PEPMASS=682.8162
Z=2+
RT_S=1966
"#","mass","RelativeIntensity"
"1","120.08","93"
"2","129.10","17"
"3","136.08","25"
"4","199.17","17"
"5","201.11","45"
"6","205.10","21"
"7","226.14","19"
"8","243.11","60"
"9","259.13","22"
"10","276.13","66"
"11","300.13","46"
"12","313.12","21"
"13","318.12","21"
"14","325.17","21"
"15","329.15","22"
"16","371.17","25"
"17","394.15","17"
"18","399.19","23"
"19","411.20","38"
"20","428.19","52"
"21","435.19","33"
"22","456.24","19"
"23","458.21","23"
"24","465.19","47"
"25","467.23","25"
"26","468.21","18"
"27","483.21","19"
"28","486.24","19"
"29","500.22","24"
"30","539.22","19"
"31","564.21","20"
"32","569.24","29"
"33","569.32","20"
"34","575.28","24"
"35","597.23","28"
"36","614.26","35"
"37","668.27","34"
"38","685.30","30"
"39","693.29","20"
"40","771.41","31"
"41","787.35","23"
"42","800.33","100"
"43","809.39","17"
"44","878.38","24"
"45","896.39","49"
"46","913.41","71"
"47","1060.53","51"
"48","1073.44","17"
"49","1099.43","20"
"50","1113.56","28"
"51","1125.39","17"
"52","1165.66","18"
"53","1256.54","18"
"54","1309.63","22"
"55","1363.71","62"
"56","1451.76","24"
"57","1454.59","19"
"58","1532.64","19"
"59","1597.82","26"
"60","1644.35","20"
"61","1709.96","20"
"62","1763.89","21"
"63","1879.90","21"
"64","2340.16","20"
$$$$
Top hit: NANQWADIFQAS
How sure: very high
PTMs: none | Monoisotopic mass: 1363.6157 Da | Intensity explained: 25% | Cleavages seen: 5 of 11 | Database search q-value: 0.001 | Protein: Plasma alpha-L-fucosidase (FUCA2, Q9BTY2) | Location: 113-124 | Neutral mass: 1363.618 Da | Order taken from the database: N1-Q4, F9-S12
Annotation: 428.19 b4, 614.26 b5, 685.30 b6, 800.33 b7, 913.41 b8, 597.23 b5-NH3, 896.39 b8-NH3, 500.22 ANQW internal, 120.08 Imm-F

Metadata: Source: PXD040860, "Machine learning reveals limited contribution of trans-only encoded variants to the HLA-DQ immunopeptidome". Derived from Homo sapiens. Conditions of this sample: run type: fraction series; strain: IHW09061; material: HLA-homozygous B lymphoblastoid cells; medium: RPMI with 15% fetal bovine serum and sodium pyruvate; extract: HLA-DQ-bound peptides (SPVL3 antibody affinity eluate); fraction: RP-HPLC fraction 24. Enzyme: none (no digestion step). The spectra were recorded on TripleTOF 5600.